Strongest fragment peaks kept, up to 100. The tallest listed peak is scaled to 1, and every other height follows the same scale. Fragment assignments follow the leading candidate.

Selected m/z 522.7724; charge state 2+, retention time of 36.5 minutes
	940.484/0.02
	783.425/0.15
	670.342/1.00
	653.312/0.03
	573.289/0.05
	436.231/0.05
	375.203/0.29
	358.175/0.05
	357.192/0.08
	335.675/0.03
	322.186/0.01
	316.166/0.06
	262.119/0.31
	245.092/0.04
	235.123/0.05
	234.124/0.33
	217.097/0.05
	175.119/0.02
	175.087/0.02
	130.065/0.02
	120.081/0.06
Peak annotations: y1 = 175.119, y2 = 322.186, y3 = 436.231, y4 = 573.289, y5 = 670.342, y5 2+ = 335.675, y6 = 783.425, b2 = 262.119, b3 = 375.203, y5-NH3 = 653.312, b2-NH3 = 245.092, b3-H2O = 357.192, b3-NH3 = 358.175, a2 = 234.124, imm(F) = 120.081
Possible sequences: {"NFLPHNFR": "99%"}
Modifications: none
Monoisotopic mass: 1043.5301 Da
Backbone bonds with an ion: 6 of 7
Protein match: Disintegrin and metalloproteinase domain-containing protein 2 (ADAM2, Q99965)
Location: 64-71
Protein's organism: Homo sapiens
Measured neutral mass: 1043.530 Da
Residues whose order the peaks leave open: N1-F2

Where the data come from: organism=Homo sapiens. The protease here was trypsin. Fragmentation type: HCD.